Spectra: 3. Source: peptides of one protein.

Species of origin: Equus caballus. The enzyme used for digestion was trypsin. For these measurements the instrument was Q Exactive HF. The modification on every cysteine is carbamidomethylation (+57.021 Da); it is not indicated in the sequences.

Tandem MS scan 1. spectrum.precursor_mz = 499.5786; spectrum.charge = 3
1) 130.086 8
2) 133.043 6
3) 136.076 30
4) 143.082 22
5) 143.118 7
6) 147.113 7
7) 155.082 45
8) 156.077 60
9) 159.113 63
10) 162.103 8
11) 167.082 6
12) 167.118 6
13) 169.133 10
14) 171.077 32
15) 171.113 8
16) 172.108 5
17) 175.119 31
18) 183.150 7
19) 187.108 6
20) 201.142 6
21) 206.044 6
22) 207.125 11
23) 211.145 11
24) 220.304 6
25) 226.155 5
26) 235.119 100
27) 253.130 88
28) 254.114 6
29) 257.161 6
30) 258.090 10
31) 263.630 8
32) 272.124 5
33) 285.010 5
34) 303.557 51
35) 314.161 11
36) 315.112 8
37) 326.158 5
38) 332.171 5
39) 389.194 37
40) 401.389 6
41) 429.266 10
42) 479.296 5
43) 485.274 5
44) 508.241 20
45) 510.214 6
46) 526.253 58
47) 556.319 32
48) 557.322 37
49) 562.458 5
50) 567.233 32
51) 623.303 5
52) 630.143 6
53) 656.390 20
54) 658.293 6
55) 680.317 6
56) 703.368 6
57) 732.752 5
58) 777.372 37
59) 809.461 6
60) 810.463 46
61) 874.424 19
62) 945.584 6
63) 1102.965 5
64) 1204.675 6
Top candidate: HPPHGPPPLGPCPH
Probability correct: 99%
Peak assignments:
imm(C(cam))	133.04
internal LG-CO	143.12
internal GP	155.08
y1	156.08
internal LG	171.11
internal PL-CO	183.15
a2	207.13
internal PL	211.15
b2	235.12
y2	253.13
internal PC	258.09
b5²⁺	263.63
b3-H2O	314.16
internal GPC	315.11
b3	332.17
y7²⁺	389.19
b5-H2O	508.24
y4	510.21
b5	526.25
y5	567.23
b6	623.30
y6	680.32
y7	777.37
y8	874.42

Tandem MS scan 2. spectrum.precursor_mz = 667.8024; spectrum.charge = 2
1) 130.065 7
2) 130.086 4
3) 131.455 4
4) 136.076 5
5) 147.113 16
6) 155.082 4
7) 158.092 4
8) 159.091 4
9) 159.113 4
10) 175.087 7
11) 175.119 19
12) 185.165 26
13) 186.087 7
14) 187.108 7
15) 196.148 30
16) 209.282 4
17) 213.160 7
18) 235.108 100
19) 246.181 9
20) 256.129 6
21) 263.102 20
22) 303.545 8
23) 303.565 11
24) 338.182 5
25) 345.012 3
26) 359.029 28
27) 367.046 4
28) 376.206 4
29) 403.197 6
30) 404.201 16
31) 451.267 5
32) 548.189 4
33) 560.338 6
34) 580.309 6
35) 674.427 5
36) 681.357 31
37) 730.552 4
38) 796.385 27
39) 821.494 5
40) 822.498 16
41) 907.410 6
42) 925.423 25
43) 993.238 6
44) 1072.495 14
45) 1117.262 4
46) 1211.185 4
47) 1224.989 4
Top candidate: DFFEDTELYR
Probability correct: 99%
Peak assignments:
imm(Y)	136.08
y1-NH3	158.09
y1	175.12
a2	235.11
b2	263.10
y2	338.18
y3	451.27
y4	580.31
y5	681.36
y6	796.39
y7-H2O	907.41
y7	925.42
y8	1072.50

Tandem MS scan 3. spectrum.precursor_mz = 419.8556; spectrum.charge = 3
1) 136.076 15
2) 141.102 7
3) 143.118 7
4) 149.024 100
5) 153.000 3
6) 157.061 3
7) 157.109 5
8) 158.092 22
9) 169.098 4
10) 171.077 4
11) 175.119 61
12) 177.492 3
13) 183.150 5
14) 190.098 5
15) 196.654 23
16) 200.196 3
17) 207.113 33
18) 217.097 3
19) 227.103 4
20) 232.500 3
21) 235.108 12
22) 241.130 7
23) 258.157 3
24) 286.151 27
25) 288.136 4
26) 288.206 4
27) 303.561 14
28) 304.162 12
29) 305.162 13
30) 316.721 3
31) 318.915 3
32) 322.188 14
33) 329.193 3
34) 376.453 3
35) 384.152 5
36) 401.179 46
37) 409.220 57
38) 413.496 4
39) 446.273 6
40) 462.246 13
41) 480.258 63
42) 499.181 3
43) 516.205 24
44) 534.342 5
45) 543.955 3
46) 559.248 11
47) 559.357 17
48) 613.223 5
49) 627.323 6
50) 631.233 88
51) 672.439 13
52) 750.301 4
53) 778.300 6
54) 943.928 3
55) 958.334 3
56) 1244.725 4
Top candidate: REN(+0.98)DDFASFR
Probability correct: 99%
Peak assignments:
y1-H2O	157.11
y1-NH3	158.09
y1	175.12
internal SF-CO	207.11
internal SF-H2O	217.10
internal SF	235.11
a2	258.16
b2	286.15
y2-NH3	305.16
y2	322.19
b3-NH3	384.15
b3	401.18
y3	409.22
y4-H2O	462.25
y4	480.26
b4-NH3	499.18
b4	516.21
b5-H2O	613.22
y5	627.32
b5	631.23
a6	750.30
b6	778.30

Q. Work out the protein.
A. Histidine-rich glycoprotein (hrg, A0A915VF08).

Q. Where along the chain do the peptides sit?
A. DFFEDTELYR (149-158), RENDDFASFR (170-179), HPPHGPPPLGPCPH (295-308).

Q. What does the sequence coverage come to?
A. In residues: 34 of 509, or 7%.